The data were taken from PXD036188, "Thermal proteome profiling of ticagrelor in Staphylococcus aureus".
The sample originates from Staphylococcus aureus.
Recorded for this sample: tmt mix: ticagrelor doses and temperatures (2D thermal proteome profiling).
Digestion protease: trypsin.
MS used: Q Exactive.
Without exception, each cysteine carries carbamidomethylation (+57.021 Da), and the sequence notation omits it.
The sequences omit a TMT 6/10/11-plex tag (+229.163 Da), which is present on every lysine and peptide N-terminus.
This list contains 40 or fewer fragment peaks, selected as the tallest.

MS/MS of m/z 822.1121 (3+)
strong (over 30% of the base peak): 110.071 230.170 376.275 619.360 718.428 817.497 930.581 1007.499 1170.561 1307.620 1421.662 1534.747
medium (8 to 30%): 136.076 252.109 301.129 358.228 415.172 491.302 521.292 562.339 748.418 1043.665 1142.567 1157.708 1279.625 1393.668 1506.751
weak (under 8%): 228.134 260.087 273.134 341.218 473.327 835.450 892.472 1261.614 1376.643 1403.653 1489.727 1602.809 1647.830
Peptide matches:
  QYVQSGDYHNILVVGADK (prob. 0.99)
Modifications: only the fixed ones
Formula: C105[13C]8H176N26[15N]2O33
Theoretical neutral mass: 2463.3164 Da
Mass error: -0.8 ppm
Explained intensity: 97%
Backbone bonds with an ion: 16 of 17
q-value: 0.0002
Taxon: Staphylococcus aureus
Precursor neutral mass: 2463.314 Da
Order not fixed by the main ion series: V3-Q4
Assigned peaks: immonium H at 110.07, immonium Y at 136.08, internal VQ at 228.13, tag ion at 230.17, internal HN at 252.11, internal SGD at 260.09, internal YH-CO at 273.13, internal YH at 301.13, internal NIL at 341.22, b1 at 358.23, y1 at 376.28, internal YHN at 415.17, y2 at 491.30, b2 at 521.29, y3 at 562.34, y4 at 619.36, y5 at 718.43, b4 at 748.42, y6 at 817.50, b5 at 835.45, b6 at 892.47, y7 at 930.58, b7 at 1007.50, y8 at 1043.67, a8 at 1142.57, y9 at 1157.71, b8 at 1170.56, a9 at 1279.63, b9 at 1307.62, a10 at 1393.67, b10-H2O at 1403.65, b10 at 1421.66, a11 at 1506.75, b11 at 1534.75, b12 at 1647.83